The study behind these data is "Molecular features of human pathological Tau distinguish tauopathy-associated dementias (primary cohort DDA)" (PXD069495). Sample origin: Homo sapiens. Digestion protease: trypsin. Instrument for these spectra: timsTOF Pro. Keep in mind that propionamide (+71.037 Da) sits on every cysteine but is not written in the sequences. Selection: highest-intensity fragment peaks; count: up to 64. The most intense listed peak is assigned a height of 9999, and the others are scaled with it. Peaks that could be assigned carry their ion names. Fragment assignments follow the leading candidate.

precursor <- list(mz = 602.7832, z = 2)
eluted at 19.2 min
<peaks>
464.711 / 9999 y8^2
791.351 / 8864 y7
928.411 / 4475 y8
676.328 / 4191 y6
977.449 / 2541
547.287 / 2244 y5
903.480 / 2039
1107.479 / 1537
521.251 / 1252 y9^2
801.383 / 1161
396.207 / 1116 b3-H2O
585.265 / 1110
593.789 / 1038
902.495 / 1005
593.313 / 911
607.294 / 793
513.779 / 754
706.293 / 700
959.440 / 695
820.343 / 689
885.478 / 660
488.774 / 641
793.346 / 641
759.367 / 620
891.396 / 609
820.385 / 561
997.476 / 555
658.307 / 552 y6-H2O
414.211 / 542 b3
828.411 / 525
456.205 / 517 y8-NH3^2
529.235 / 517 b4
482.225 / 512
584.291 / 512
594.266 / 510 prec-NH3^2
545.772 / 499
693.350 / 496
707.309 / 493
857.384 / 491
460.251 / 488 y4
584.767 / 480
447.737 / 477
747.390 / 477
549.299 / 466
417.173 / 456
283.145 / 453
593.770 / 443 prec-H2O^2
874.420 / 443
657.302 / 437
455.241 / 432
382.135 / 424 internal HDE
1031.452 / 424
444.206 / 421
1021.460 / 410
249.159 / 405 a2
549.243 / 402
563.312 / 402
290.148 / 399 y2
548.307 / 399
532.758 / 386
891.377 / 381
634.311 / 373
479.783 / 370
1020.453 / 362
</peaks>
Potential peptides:
- YLHDESGLN[Deamidated]R 95%
Modifications: deamidation on N9 | Mass error: -0.1 ppm | Matched intensity: 54% | Bond coverage: 7 of 9 | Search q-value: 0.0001 | Source protein: Septin-2 (SEPTIN2, Q15019) | Order not shown by the fragments: G7-L8, N9-R10